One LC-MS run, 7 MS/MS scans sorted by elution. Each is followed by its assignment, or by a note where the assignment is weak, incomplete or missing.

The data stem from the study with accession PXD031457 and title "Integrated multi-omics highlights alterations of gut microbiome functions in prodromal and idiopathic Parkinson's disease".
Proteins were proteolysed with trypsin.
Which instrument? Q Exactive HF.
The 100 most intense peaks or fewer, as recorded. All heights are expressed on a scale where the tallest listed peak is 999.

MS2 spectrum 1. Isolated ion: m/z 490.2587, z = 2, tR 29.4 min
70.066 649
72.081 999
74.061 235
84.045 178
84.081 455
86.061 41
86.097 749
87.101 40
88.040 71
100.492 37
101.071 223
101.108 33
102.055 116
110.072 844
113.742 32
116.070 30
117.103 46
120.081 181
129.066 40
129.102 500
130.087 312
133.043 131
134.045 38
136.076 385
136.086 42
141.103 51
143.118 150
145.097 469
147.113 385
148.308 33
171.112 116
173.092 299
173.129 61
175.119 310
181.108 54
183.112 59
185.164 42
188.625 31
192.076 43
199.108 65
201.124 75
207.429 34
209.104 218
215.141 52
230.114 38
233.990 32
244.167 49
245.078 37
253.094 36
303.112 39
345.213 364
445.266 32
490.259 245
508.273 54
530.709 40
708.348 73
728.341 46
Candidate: TAVAEYPTK [likely, 70%]
Peak annotations:
70.066 → immonium P
72.081 → immonium V
74.061 → a1
84.045 → immonium E-H2O
84.081 → immonium K-NH3
101.108 → immonium K
102.055 → immonium E
129.102 → y1-H2O
130.087 → y1-NH3
136.076 → immonium Y
143.118 → int AV-CO
145.097 → a2
147.113 → y1
171.112 → int AV
173.092 → b2
199.108 → int PT
244.167 → a3
345.213 → y3
490.259 → p++
508.273 → y4

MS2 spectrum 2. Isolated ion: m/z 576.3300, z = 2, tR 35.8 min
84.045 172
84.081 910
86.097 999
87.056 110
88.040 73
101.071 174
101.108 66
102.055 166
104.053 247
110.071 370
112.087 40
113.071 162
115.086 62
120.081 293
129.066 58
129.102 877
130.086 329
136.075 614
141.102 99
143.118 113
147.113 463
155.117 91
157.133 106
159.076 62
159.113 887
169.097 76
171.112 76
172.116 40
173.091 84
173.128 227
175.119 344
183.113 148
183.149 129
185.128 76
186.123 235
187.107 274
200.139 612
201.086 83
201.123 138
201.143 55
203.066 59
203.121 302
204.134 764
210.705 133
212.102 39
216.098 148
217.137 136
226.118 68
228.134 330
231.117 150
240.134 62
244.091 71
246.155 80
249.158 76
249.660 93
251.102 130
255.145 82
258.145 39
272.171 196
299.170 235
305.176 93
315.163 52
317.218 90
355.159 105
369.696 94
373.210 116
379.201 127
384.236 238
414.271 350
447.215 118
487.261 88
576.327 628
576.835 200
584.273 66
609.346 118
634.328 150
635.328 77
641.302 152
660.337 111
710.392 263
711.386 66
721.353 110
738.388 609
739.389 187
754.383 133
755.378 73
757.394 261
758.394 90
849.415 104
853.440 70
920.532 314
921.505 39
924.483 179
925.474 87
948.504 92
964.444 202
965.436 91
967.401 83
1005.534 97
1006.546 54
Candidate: RLNPQEPLGK [probable, 85%]
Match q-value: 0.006
Peak annotations:
84.045 → immonium E-H2O
84.081 → immonium K-NH3
86.097 → immonium L/I
87.056 → immonium N
101.071 → immonium Q
101.108 → immonium K
102.055 → immonium E
112.087 → immonium R-NH3
129.102 → y1-H2O
130.086 → y1-NH3
147.113 → y1
186.123 → y2-H2O
187.107 → y2-NH3
204.134 → y2
305.176 → b5++
317.218 → y3
355.159 → int PQE
369.696 → b6++
384.236 → b3
414.271 → y4
576.327 → p++
609.346 → b5
710.392 → a6
738.388 → b6
739.389 → b6 13C

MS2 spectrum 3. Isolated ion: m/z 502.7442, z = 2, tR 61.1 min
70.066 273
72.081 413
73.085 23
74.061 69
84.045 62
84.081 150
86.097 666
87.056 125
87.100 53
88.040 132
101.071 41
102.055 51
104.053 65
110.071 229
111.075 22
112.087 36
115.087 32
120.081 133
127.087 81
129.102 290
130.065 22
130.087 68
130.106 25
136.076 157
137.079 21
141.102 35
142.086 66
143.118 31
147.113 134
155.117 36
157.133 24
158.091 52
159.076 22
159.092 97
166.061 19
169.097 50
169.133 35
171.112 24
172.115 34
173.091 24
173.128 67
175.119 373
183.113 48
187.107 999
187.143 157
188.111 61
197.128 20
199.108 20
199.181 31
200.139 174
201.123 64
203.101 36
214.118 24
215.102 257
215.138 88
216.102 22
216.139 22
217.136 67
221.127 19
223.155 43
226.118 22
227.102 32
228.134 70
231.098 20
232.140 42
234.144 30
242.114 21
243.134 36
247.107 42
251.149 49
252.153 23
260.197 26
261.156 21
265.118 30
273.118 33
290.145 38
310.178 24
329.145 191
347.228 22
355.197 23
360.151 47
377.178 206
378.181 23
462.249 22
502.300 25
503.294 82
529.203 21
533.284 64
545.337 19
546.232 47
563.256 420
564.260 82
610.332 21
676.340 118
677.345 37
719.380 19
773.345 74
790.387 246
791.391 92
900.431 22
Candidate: DVNLWSDR [probable, 95%]
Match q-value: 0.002
Peak annotations:
72.081 → immonium V
73.085 → immonium V 13C
86.097 → immonium L/I
87.056 → immonium N
87.100 → immonium L/I 13C
88.040 → a1
112.087 → immonium R-NH3
158.091 → y1-NH3
159.092 → immonium W
175.119 → y1
187.107 → a2
188.111 → a2 13C
200.139 → int NL-CO
214.118 → int VN
215.102 → b2
228.134 → int NL
273.118 → y2-NH3
290.145 → y2
329.145 → b3
360.151 → y3-NH3
377.178 → y3
378.181 → y3 13C
546.232 → y4-NH3
563.256 → y4
564.260 → y4 13C
676.340 → y5
677.345 → y5 13C
790.387 → y6
791.391 → y6 13C

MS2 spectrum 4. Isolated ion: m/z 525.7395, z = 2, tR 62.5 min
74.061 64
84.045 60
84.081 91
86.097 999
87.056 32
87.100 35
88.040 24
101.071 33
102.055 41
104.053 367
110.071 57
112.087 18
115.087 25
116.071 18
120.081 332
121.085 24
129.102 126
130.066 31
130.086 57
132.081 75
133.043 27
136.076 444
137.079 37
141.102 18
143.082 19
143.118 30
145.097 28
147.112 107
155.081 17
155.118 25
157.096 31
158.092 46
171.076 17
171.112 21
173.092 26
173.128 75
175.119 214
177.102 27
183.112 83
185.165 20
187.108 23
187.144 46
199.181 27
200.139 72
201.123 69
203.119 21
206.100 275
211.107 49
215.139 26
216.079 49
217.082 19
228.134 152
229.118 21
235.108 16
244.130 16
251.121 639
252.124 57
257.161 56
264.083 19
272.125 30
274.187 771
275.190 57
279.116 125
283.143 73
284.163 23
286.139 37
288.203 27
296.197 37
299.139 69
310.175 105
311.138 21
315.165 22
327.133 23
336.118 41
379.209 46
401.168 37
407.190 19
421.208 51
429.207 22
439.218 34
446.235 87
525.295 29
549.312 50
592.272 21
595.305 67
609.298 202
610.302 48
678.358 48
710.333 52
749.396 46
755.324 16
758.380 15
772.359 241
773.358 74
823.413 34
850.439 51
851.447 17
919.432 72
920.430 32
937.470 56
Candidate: MFYYGDVR [probable, 95%]
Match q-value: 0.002
Peak annotations:
88.040 → immonium D
104.053 → immonium M
112.087 → immonium R-NH3
120.081 → immonium F
121.085 → immonium F 13C
136.076 → immonium Y
137.079 → immonium Y 13C
158.092 → y1-NH3
175.119 → y1
251.121 → a2
252.124 → a2 13C
257.161 → y2-NH3
272.125 → int GDV
274.187 → y2
275.190 → y2 13C
279.116 → b2
283.143 → int FY-CO
299.139 → int YY-CO
311.138 → int FY
327.133 → int YY
336.118 → int YGD
429.207 → y4-NH3
446.235 → y4
592.272 → y5-NH3
609.298 → y5
610.302 → y5 13C
772.359 → y6
773.358 → y6 13C
919.432 → y7
920.430 → y7 13C

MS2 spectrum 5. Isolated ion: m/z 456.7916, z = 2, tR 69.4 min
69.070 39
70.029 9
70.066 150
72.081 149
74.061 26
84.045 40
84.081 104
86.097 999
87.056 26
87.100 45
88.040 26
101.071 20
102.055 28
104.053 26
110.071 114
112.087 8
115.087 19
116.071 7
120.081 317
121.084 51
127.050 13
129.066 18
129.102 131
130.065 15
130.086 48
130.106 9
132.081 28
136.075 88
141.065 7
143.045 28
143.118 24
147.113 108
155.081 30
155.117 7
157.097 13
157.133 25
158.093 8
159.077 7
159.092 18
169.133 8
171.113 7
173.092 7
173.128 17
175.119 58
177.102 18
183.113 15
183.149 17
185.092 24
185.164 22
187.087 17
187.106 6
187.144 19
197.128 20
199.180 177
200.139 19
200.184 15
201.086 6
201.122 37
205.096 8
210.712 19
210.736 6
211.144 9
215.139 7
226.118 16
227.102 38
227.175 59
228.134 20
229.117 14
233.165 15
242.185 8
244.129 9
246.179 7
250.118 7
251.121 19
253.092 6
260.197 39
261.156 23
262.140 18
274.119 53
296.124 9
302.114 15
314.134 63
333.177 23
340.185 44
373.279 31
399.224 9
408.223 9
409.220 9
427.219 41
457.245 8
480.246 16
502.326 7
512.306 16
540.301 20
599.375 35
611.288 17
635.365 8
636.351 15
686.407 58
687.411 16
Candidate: ILSPELLK [likely, 65%]
Peak annotations:
70.066 → immonium P
84.045 → immonium E-H2O
84.081 → immonium K-NH3
86.097 → immonium L/I
87.100 → immonium L/I 13C
102.055 → immonium E
129.102 → y1-H2O
130.086 → y1-NH3
130.106 → y1-H2O 13C
147.113 → y1
157.097 → int SP-CO
173.128 → int LS-CO
183.113 → int LS-H2O
185.092 → int SP
199.180 → a2
200.184 → a2 13C
201.122 → int LS
227.102 → int PE
227.175 → b2
242.185 → y2-H2O
260.197 → y2
296.124 → int SPE-H2O
314.134 → int SPE
340.185 → int PEL
373.279 → y3
427.219 → int LSPE
502.326 → y4
512.306 → a5
540.301 → b5
599.375 → y5
686.407 → y6
687.411 → y6 13C

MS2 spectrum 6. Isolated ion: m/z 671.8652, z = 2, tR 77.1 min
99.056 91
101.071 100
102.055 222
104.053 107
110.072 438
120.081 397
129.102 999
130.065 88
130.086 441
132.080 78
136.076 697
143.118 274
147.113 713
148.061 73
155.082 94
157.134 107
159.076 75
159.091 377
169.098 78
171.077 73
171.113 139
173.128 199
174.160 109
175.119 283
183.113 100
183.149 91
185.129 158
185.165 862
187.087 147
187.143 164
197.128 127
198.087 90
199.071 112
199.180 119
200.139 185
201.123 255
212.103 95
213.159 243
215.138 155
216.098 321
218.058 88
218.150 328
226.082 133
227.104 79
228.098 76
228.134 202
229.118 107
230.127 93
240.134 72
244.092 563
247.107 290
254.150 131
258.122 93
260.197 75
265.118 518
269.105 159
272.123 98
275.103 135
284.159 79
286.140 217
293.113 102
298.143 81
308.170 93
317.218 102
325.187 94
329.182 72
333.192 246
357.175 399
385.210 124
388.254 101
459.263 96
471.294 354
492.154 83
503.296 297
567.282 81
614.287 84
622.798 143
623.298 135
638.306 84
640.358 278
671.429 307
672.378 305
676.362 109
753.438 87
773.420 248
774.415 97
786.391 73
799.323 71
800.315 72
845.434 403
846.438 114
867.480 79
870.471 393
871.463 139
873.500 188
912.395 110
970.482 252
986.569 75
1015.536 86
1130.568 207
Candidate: LVDGLGGLDDAVAK [confident, 99%]
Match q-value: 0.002
Peak annotations:
129.102 → y1-H2O
130.086 → y1-NH3
147.113 → y1
185.165 → a2
200.139 → y2-H2O
201.123 → y2-NH3
213.159 → b2
218.150 → y2
228.134 → int GLG
272.123 → int VDG
286.140 → int DGL
317.218 → y3
357.175 → int DAVA
385.210 → b4
388.254 → y4
845.434 → y9
846.438 → y9 13C
1015.536 → y11
1130.568 → y12

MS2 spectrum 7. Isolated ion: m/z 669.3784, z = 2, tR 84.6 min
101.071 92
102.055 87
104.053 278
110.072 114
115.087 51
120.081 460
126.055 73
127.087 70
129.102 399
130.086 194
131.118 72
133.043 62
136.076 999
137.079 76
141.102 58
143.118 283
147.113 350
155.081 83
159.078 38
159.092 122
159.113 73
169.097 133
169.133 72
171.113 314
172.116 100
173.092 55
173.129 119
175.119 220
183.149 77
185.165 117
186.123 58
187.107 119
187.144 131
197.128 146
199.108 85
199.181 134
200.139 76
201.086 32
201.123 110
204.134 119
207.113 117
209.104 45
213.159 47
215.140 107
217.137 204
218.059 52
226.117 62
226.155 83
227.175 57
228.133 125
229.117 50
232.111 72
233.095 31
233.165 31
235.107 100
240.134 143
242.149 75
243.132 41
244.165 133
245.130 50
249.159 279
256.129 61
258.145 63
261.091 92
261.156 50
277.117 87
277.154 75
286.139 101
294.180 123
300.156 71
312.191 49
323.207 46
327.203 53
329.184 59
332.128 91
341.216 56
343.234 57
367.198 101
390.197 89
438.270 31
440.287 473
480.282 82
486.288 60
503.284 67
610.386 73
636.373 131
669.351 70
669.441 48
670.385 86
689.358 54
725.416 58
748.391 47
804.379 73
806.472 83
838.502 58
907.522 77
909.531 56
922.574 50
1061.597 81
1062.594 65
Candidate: LYGPTGIGVLYGK [possible, 45%]; alternatively IYGPTGIGVLYGK [possible, 45%]
Leucine and isoleucine cannot be told apart here.
Peak annotations under the best match:
129.102 → y1-H2O
130.086 → y1-NH3
136.076 → immonium Y
137.079 → immonium Y 13C
147.113 → y1
186.123 → y2-H2O
187.107 → y2-NH3
204.134 → y2
228.133 → int GIG
249.159 → a2
256.129 → int GPT
277.154 → b2
327.203 → int GIGV
329.184 → int TGIG
367.198 → y3
480.282 → y4
636.373 → y6
806.472 → y8
907.522 → y9
1061.597 → y11
1062.594 → y11 13C
Probably co-isolated: VSAYIDWINEK (2+, m/z 669.34): b3 258.145, y3 390.197, y4 503.284, y5 689.358